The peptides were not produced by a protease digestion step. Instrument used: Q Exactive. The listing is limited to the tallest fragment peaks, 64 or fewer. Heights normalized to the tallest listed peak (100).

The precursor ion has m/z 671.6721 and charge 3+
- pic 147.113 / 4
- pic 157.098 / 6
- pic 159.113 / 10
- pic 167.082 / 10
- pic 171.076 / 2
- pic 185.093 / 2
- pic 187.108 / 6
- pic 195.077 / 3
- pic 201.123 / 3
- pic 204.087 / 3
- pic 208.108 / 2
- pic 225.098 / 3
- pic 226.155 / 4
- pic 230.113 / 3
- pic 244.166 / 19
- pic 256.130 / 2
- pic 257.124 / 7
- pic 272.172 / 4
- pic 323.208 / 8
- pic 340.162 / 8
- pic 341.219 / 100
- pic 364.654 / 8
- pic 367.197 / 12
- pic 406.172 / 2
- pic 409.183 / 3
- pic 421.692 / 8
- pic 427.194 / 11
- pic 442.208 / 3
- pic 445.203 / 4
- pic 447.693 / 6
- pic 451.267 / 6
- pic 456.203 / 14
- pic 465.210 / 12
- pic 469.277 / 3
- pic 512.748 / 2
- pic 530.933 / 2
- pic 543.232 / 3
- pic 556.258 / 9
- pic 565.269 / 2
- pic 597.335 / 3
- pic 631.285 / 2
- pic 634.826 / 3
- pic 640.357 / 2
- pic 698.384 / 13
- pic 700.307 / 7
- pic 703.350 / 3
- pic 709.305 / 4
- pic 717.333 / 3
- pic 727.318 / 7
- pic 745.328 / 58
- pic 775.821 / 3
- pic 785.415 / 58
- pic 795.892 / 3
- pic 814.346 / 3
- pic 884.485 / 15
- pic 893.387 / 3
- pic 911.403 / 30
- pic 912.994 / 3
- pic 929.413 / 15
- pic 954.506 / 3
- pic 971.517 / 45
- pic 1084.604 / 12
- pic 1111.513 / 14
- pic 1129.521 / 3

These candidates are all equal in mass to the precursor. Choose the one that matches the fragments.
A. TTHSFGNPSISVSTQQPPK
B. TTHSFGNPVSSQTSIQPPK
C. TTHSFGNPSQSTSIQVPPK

Answer: A

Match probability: 0.99
Annotated peaks: y1 = 147.113 | y2 = 244.166 | y3 = 341.219 | y4 = 469.277 | y5 = 597.335 | y6 = 698.384 | y7 = 785.415 | y8 = 884.485 | y9 = 971.517 | y10 = 1084.604 | b3 = 340.162 | b4 = 427.194 | b6 = 631.285 | b7 = 745.328 | b8^2+ = 421.692 | b9 = 929.413 | b9^2+ = 465.210 | b11 = 1129.521 | b11^2+ = 565.269 | y2-18 = 226.155 | y3-18 = 323.208 | y4-18 = 451.267 | b2-18 = 185.093 | b4-18 = 409.183 | b5-18 = 556.258 | b7-18 = 727.318 | b7-17^2+ = 364.654 | b9-18 = 911.403 | b9-18^2+ = 456.203 | b10-18^2+ = 512.748 | b11-18 = 1111.513 | a7 = 717.333 | internal SV-28 = 159.113 | internal SV = 187.108 | internal SI = 201.123 | internal HS = 225.098 | internal TQ = 230.113 | internal QQ = 257.124 | internal SFGN = 406.172 | internal STQQ = 445.203